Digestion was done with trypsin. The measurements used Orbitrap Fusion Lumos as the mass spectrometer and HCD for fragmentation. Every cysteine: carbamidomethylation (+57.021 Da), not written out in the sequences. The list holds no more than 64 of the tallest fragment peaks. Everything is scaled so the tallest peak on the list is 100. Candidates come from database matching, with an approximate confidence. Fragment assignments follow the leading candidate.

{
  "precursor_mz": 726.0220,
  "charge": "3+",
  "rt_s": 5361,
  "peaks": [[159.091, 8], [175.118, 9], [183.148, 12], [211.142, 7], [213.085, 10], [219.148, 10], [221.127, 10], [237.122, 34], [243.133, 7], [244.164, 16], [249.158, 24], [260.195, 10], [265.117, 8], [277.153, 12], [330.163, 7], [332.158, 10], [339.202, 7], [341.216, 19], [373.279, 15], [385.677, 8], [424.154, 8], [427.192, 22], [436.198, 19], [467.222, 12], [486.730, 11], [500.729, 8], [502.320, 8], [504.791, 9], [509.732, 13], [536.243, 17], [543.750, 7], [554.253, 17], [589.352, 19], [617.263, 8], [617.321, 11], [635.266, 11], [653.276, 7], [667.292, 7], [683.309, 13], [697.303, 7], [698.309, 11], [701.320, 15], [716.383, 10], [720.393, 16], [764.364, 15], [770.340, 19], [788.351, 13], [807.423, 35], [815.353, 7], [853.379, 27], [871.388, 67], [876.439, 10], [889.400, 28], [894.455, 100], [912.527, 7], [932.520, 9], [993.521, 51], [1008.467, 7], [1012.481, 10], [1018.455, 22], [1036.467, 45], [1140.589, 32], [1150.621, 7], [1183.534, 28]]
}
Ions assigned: 260.20 = y2 +LK, 373.28 = y3 +L, 502.32 = y4 +E, 589.35 = y5 +S, 720.39 = y6 +M, 807.42 = y7 +S, 894.46 = y8 +S, 993.52 = y9 +V, 1140.59 = y10 +F, 467.22 = b4, 554.25 = b5 +S, 701.32 = b6 +F, 788.35 = b7 +S, 889.40 = b8 +T, 1036.47 = b9 +F, 1183.53 = b10 +F, 876.44 = y8-H2O, 536.24 = b5-H2O, 683.31 = b6-H2O, 770.34 = b7-H2O, 385.68 = b7-H2O++, 871.39 = b8-H2O, 436.20 = b8-H2O++, 1018.46 = b9-H2O, 509.73 = b9-H2O++, 1008.47 = a9, 243.13 = internal EL, 330.16 = internal SEL
Shortlist: {"HSELSFSTFFVSSMSELLK": 0.99}
PTMs: none
Molecular formula: C99H150N22O31S
Calculated mass: 2175.0558 Da
Error: -5.3 ppm
Matched intensity: 61%
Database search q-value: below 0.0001
Measured neutral mass: 2175.044 Da